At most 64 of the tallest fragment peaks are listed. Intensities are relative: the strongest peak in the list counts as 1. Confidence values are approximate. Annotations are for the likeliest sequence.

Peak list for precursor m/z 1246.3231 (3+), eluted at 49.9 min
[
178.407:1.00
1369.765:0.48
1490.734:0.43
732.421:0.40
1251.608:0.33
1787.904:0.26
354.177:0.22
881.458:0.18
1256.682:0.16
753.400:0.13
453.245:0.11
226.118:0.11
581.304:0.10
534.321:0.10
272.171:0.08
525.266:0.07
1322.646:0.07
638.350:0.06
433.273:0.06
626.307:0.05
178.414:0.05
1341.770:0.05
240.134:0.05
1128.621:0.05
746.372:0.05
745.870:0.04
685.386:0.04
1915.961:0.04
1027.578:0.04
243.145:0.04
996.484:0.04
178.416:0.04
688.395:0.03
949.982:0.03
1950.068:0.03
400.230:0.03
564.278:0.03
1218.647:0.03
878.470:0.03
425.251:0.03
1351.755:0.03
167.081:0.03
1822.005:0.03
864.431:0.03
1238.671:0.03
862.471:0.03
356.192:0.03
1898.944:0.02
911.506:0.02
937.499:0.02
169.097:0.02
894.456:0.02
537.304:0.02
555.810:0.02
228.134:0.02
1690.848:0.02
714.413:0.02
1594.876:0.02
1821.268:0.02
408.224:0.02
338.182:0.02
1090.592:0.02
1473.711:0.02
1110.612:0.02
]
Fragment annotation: y2 272.17 | y3 400.23 | y6 753.40 | y7 881.46 | y8 996.48 | y11 1251.61 | y11^2 626.31 | y12 1322.65 | y14 1490.73 | y14^2 745.87 | y16 1690.85 | y17 1787.90 | y17^2 894.46 | y18 1915.96 | b1 433.27 | b2 534.32 | b4 732.42 | b7 1027.58 | b8 1128.62 | b9 1256.68 | b10 1369.77 | b12 1594.88 | b14 1822.01 | b15 1950.07 | y7-NH3 864.43 | y14-NH3 1473.71 | y18-NH3 1898.94 | b4-H2O 714.41 | b8-H2O 1110.61 | b9-H2O 1238.67 | b10-H2O 1351.76 | a10 1341.77 | internal PA 169.10 | internal PQ 226.12 | internal QV 228.13 | internal PAA 240.13 | internal PQQ 354.18 | internal QQV 356.19 | internal PQQV 453.25 | internal PPTTQ 525.27 | internal PSLPAA 537.30 | internal PQQVQ 581.30 | internal PPTTQL 638.35 | y14^2 M+1 746.37
Peptide matches:
* (tmtpro)-QTPTPPTTQLPQQVQPSLPAAPSADQPQQQPR - 0.99
Modifications: a TMTpro tag on the N-terminus
Molecular formula: C156[13C]7H263N45[15N]2O53
Theoretical neutral mass: 3735.9505 Da
Precursor mass error: -0.8 ppm
Intensity explained: 73%
Bond coverage: 19 of 31
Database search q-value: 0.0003
Protein match: Histone acetyltransferase p300 (EP300, Q09472)
Location: 884-915
Organism: Homo sapiens
Order not fixed by the main ion series: P3-T4, P5-T7, P11-Q12, Q13-V14, S17-L18, P19-A20, P22-A24, P27-Q29, P31-R32

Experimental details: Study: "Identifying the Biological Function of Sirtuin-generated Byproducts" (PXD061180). The sample derives from Homo sapiens. Sample details: strain: HCT116; material: cell lysate; extract: soluble fraction after 48-58 °C heat gradient; multiplexed treatments: water control, O-acetyl-ADP-ribose, ADP-ribose, nicotinamide, NAD, AMP (1 mM each). Proteins were cut into peptides with trypsin. Recorded with HCD fragmentation (instrument: Orbitrap Fusion Lumos).